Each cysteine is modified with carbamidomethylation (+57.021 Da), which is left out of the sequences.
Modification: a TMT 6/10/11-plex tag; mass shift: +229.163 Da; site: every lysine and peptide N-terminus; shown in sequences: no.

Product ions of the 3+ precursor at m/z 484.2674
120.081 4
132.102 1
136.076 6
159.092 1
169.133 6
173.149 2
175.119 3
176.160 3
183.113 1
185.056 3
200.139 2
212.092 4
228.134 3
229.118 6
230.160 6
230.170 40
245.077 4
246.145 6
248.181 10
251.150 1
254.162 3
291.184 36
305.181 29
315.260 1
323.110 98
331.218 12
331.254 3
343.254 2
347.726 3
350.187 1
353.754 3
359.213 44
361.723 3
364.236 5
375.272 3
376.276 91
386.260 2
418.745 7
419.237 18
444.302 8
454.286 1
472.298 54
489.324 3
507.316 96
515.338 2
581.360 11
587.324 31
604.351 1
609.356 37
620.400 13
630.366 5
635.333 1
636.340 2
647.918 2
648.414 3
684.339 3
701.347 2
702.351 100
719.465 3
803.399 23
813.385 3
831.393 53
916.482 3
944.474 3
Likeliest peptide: ELDDELMK
Conf.: 99%
PTMs: only the fixed ones; Formula: C57[13C]8H109N11[15N]2O21S; Precursor mass error: +0.9 ppm; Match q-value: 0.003; Organism: Homo sapiens; Measured neutral mass: 1449.780 Da
Peak assignments: 376.276 (y1); 507.316 (y2); 254.162 (y2++); 620.400 (y3); 359.213 (b1); 472.298 (b2); 587.324 (b3); 702.351 (b4); 831.393 (b5); 944.474 (b6); 454.286 (b2-H2O); 684.339 (b4-H2O); 813.385 (b5-H2O); 331.218 (a1); 444.302 (a2); 803.399 (a5); 916.482 (a6); 229.118 (internal LD); 245.077 (internal DE); 230.170 (intact tag)

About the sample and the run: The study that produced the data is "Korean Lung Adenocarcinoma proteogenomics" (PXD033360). Sample from Homo sapiens. Protease: trypsin. Which instrument and fragmentation? Q Exactive and HCD.